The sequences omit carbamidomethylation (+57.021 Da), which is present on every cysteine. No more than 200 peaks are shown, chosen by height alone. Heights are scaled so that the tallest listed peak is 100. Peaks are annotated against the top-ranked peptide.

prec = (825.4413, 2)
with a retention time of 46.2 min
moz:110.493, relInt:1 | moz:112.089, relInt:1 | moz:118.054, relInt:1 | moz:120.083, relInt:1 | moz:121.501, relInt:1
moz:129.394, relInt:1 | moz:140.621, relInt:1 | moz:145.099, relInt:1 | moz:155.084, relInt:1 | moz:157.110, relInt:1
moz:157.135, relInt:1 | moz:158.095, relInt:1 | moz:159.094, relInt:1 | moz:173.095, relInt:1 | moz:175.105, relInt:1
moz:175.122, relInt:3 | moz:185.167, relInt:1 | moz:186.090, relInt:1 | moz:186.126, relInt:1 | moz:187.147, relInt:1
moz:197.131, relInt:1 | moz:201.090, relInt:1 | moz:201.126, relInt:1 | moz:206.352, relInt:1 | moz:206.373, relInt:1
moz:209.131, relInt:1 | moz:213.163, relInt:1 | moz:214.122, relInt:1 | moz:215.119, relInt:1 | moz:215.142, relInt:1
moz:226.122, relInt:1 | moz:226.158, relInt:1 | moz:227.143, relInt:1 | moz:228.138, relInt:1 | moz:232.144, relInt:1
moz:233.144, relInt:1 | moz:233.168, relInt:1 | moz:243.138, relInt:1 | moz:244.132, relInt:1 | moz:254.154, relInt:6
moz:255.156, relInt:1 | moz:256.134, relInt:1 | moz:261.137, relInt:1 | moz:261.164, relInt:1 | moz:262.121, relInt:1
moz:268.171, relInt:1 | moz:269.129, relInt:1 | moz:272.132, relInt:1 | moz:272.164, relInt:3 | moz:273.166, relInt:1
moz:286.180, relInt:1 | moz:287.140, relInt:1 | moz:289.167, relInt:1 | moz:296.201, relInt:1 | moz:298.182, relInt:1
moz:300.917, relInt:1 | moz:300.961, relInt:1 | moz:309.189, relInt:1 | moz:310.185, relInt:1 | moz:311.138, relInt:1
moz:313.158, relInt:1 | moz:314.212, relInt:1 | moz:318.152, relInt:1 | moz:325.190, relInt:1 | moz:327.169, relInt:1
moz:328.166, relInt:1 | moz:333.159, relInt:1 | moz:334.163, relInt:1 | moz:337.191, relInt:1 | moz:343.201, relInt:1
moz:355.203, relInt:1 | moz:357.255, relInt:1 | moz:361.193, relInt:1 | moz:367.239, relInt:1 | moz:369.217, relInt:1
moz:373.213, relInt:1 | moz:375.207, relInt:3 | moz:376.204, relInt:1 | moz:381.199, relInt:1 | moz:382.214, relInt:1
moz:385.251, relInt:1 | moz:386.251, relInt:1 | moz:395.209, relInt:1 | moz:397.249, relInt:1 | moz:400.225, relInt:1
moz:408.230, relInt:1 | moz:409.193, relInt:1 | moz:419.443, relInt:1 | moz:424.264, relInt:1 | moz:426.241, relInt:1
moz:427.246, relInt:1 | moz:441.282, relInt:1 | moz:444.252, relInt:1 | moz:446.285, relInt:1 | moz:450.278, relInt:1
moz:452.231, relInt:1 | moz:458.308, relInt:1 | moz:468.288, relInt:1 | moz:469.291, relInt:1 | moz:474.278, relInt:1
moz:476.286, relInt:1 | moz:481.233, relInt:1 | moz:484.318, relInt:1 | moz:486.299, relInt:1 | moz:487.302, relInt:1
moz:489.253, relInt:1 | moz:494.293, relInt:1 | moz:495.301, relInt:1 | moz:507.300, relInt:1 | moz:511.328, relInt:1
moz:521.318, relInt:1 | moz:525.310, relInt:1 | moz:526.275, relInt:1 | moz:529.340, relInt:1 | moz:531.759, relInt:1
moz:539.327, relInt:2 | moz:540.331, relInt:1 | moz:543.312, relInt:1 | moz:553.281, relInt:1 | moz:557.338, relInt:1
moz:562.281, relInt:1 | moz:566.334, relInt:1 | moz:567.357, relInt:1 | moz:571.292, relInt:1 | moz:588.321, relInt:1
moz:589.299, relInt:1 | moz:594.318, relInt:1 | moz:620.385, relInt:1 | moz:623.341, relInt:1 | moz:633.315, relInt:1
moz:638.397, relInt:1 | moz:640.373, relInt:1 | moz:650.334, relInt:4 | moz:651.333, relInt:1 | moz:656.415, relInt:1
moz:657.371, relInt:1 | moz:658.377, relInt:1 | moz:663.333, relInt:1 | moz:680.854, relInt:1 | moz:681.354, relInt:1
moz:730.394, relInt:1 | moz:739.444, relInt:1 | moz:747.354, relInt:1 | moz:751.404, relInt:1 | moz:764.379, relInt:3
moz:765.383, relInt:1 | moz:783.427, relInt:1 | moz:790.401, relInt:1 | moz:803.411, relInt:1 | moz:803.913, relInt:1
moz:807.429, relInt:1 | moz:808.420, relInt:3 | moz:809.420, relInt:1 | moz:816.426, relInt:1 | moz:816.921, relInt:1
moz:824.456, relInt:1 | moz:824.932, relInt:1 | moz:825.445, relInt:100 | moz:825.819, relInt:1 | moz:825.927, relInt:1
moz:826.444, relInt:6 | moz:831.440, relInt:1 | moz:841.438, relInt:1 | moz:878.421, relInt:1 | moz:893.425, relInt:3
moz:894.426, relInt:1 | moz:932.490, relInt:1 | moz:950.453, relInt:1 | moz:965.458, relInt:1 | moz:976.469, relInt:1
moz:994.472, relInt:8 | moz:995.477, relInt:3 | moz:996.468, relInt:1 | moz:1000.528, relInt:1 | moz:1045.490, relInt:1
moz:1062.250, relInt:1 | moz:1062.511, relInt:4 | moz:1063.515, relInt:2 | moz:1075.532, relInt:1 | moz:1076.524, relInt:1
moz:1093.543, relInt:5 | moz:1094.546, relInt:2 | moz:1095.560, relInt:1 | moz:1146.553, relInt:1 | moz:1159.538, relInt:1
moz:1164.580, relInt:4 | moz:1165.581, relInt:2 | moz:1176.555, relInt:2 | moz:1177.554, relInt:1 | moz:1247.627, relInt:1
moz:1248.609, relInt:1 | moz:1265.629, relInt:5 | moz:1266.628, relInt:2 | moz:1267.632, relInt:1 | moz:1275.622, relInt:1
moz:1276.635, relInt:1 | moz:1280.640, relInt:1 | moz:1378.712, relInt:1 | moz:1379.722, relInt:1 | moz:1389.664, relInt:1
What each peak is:
175.12 → y1 +R
232.14 → y2 +G
395.21 → y3 +Y
452.23 → y4 +G
553.28 → y5 +T
650.33 → y6 +P
764.38 → y7 +N
893.43 → y8 +E
994.47 → y9 +T
1093.54 → y10 +V
1164.58 → y11 +A
1265.63 → y12 +T
633.32 → y12++
1378.71 → y13 +L
173.10 → b2 +AT
272.16 → b3 +V
385.25 → b4 +L
486.30 → b5 +T
557.34 → b6 +A
157.11 → y1-H2O
158.10 → y1-NH3
215.12 → y2-NH3
747.35 → y7-NH3
976.47 → y9-H2O
1075.53 → y10-H2O
1247.63 → y12-H2O
1248.61 → y12-NH3
680.85 → y13-H2O++
681.35 → y13-NH3++
730.39 → y14-H2O++
155.08 → b2-H2O
254.15 → b3-H2O
367.24 → b4-H2O
468.29 → b5-H2O
539.33 → b6-H2O
638.40 → b7-H2O
739.44 → b8-H2O
145.10 → a2
357.26 → a4
529.34 → a6
816.43 → precursor-H2O++
825.45 → precursor++
185.17 → internal VL-CO
187.15 → internal LT-CO
197.13 → internal LT-H2O
201.13 → internal TV
213.16 → internal VL
215.14 → internal LT
256.13 → internal PTG
268.17 → internal LTA-H2O
286.18 → internal LTA
296.20 → internal TVL-H2O
313.16 → internal NPT
314.21 → internal TVL
373.21 → internal TAVT
112.09 → R-NH3 immonium
255.16 → b3-H2O isotope
273.17 → b3 isotope
386.25 → b4 isotope
469.29 → b5-H2O isotope
487.30 → b5 isotope
540.33 → b6-H2O isotope
651.33 → y6 isotope
765.38 → y7 isotope
816.92 → precursor-H2O++ isotope
894.43 → y8 isotope
995.48 → y9 isotope
1094.55 → y10 isotope
1165.58 → y11 isotope
1266.63 → y12 isotope
1267.63 → y12 2nd isotope
1379.72 → y13 isotope
Top hit: ATVLTAVTENPTGYGR
Confidence in the match: high
Modifications: none; Molecular formula: C71H116N20O25; Mass error: +15.7 ppm; Intensity explained: 75%; Cleavages seen: 14 of 15; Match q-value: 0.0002; Taxon: Brochothrix thermosphacta
Likely also present: FLNVNPSNTTWSNR, charge 2, m/z 825.42; its peaks: b2 261.16, y2 289.17, b3 375.21, b4 474.28, y4 562.28, b5 588.32, y5 663.33, y7 878.42, y8 965.46, y9 1062.51, y10 1176.56, y11 1275.62, y12 1389.66

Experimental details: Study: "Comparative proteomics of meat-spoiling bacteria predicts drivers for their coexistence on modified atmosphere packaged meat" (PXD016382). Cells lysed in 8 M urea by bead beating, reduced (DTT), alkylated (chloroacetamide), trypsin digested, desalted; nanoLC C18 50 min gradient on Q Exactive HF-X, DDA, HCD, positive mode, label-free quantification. Conditions of this sample: material: bacterial cells; medium: meat simulation medium; time: exponential growth phase. Proteolysis was carried out with trypsin. The mass spectrometer used was Q Exactive HF-X, with HCD as the fragmentation method.